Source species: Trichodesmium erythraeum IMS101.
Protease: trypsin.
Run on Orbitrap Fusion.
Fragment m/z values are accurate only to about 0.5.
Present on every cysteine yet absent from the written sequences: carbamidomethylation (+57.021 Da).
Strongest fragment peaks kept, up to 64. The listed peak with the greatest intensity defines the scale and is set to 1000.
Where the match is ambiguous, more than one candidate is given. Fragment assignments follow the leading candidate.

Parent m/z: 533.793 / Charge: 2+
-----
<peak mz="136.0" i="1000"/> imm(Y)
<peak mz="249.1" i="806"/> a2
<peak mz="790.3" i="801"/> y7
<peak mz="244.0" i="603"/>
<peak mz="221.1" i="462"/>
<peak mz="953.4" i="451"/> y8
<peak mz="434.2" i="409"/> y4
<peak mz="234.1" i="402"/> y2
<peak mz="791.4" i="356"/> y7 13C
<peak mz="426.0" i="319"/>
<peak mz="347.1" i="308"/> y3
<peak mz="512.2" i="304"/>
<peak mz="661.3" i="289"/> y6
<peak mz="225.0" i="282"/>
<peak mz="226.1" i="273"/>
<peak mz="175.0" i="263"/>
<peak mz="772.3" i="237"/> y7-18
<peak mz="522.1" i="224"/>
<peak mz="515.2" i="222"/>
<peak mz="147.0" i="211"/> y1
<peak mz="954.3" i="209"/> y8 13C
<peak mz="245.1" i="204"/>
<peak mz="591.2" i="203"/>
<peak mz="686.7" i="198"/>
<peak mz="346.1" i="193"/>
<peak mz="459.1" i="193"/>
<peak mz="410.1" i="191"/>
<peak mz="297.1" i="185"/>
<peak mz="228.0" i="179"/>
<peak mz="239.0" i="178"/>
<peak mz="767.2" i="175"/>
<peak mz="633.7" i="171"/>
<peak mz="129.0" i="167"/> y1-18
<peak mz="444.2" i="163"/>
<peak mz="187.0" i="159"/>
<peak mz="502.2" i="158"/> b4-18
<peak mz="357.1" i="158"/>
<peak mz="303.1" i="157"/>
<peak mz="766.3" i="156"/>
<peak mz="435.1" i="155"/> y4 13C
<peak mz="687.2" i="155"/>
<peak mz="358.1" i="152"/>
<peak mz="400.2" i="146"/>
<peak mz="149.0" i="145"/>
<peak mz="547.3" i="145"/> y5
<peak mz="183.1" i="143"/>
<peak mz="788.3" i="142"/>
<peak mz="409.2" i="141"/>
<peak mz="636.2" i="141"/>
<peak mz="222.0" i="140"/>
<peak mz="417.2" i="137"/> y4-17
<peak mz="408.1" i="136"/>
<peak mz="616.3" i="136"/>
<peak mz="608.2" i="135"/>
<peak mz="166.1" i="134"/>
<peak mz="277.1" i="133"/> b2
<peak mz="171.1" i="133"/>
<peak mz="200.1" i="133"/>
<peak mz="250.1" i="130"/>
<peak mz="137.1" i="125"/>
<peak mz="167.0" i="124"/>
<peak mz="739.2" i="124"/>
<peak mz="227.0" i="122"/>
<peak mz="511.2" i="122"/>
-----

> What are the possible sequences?
#1 LYENLSISK, confident

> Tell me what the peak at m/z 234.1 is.
At m/z 234.1 the ion is y2, which denotes the last 2 residues (SK), charge 1+.

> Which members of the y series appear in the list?
y1, y2, y3, y4, y5, y6, y7 and y8.

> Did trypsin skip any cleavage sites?
None present.